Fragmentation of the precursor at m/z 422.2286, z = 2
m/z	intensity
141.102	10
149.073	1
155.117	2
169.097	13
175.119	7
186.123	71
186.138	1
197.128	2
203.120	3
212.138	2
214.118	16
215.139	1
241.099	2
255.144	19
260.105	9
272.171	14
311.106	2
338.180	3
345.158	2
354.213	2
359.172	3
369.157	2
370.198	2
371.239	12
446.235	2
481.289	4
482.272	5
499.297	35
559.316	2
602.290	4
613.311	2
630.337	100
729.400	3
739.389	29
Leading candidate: NVMQVPR - 99%
Theoretical neutral mass: 842.4433 Da; Bond coverage: 6 of 6; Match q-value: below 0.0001; Protein's organism: Bdellovibrio bacteriovorus; Precursor neutral mass: 842.443 Da
Ion assignments:
y1+ 175.119
y2+ 272.171
y3+ 371.239
y4+ 499.297
y5+ 630.337
y6+ 729.400
b2+ 214.118
b3+ 345.158
y2-NH3+ 255.144
y3-NH3+ 354.213
y4-H2O+ 481.289
y4-NH3+ 482.272
y5-NH3+ 613.311
a2+ 186.123
int(VP) 197.128
int(MQ) 260.105
int(VMQ) 359.172

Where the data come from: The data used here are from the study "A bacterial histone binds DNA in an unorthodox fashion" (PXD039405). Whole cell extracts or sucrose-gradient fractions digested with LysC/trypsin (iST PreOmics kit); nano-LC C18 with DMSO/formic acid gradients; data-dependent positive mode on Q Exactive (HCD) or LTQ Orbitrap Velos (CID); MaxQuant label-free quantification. Sample details: organism: Bdellovibrio bacteriovorus; material: cells; extract: whole cell extract; method: Q Exactive, HCD, 120 min gradient. The digest was prepared with trypsin. Spectra were acquired by HCD fragmentation.